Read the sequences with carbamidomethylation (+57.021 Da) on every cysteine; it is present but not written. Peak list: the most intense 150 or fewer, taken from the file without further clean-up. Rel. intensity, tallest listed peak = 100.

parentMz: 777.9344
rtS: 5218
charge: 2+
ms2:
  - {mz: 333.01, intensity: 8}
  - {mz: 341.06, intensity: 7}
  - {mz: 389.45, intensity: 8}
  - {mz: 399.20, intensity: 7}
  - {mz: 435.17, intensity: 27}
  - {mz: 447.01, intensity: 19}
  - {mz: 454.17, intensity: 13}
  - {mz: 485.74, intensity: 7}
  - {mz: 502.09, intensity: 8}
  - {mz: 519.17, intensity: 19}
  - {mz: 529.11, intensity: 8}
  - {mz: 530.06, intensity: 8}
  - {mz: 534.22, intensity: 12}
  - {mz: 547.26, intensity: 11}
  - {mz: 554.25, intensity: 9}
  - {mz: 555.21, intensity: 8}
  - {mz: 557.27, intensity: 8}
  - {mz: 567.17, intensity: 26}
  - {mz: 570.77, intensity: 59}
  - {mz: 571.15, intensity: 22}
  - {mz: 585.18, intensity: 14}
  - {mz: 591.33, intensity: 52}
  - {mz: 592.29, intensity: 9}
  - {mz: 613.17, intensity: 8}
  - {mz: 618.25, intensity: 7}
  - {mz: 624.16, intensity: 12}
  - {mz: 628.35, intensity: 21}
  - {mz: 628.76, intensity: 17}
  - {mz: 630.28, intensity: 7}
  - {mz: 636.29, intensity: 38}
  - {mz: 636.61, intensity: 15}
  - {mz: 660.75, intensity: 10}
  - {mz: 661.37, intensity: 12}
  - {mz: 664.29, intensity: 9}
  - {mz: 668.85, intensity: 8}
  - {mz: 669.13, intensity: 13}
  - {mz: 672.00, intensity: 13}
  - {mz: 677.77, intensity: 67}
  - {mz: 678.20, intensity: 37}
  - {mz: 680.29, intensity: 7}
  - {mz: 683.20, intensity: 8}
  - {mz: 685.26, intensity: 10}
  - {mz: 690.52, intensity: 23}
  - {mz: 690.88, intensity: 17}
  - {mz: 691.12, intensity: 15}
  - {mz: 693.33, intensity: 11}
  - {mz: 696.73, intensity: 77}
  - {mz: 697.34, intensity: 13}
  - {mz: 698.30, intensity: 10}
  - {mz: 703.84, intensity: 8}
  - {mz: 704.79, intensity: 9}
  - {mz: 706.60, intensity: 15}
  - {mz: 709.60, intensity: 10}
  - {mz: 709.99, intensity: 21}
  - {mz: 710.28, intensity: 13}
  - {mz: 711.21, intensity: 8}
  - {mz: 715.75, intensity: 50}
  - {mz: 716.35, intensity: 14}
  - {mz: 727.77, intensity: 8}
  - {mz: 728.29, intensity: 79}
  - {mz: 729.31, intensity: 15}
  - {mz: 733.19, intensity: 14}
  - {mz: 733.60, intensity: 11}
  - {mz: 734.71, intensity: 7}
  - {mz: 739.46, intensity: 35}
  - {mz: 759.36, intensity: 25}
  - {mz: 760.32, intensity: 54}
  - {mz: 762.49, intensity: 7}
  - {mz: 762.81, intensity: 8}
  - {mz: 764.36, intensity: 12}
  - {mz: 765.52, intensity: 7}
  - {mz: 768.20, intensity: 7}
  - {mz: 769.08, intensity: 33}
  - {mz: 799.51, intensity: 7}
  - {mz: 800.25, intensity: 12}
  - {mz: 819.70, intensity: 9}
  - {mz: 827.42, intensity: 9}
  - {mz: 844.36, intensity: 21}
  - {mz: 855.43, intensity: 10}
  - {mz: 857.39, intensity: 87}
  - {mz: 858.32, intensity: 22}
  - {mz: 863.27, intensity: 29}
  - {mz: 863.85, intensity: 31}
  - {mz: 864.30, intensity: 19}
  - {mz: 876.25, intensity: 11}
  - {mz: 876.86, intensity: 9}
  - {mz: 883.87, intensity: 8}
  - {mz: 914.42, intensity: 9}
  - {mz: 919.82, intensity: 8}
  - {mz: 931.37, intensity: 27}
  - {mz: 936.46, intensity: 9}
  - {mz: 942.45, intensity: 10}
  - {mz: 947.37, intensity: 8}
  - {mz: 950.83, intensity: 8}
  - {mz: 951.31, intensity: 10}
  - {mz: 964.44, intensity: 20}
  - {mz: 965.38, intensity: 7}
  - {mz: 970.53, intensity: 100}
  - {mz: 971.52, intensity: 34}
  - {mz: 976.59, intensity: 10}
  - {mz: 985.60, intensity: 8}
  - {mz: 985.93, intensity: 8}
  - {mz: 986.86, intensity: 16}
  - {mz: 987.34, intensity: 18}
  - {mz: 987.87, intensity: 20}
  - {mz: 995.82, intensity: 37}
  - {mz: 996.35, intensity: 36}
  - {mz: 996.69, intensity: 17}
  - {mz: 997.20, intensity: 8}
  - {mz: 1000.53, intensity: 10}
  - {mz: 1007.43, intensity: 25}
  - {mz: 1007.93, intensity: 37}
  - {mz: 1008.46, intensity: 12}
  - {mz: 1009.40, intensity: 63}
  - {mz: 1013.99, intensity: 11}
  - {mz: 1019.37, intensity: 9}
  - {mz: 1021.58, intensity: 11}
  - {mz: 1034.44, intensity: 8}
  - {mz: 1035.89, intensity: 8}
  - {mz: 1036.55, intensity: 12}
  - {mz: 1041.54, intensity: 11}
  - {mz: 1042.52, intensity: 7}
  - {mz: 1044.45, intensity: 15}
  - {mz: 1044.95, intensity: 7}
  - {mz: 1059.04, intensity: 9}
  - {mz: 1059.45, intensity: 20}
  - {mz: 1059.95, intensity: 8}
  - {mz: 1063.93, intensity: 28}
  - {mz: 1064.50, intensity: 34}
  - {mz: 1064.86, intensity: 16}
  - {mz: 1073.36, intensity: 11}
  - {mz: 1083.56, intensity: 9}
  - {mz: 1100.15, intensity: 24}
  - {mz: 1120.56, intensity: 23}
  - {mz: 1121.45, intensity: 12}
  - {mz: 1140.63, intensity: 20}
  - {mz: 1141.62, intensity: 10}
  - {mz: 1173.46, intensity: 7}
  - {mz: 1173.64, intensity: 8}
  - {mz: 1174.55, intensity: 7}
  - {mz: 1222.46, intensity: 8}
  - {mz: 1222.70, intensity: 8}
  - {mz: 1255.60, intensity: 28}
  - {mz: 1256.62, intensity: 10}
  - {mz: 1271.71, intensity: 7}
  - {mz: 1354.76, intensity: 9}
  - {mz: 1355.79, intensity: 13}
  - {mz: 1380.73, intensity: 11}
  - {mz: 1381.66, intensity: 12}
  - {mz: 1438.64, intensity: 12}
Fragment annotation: y3 at 435.17, y4 at 534.22, y5 at 591.33, y6 at 728.29, y7 at 857.39, y8 at 970.53, y8(2+) at 485.74, y9 at 1083.56, y10 at 1140.63, y10(2+) at 570.77, y11 at 1255.60, y12 at 1354.76, y12(2+) at 677.77, b6 at 585.18, b8 at 827.42, b9 at 964.44, b11 at 1120.56, b13 at 1380.73, b5-H2O at 454.17, b6-H2O at 567.17, b7-H2O at 680.29, b9-NH3 at 947.37, a6 at 557.27, parent-H2O(2+) at 769.08, y5+i at 592.29, y6+i at 729.31, y7+i at 858.32, b9+i at 965.38, y8+i at 971.52, b11+i at 1121.45, y10+i at 1141.62, y11+i at 1256.62, b13+i at 1381.66
Interpretation: SIVDGLIEHGVFIR
Match probability: 0.99
Modified residues: none
Elemental formula: C71H115N19O20
Theoretical neutral mass: 1553.8566 Da
Explained intensity: 32%
Cleavages seen: 11 of 13
Residues the ladder does not order: S1-I2, F12-I13

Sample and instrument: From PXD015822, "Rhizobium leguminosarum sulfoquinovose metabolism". Taxonomy: Rhizobium cf. leguminosarum. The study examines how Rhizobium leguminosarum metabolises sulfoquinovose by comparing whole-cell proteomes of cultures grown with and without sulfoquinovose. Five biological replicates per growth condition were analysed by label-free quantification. Recorded for this sample: material: whole cell lysate; treatment: sulfoquinovose. Proteolysis was carried out with trypsin. The mass spectrometer used was LTQ Orbitrap Elite, with CID as the fragmentation method. MS2 resolution: low (0.5 m/z tolerance).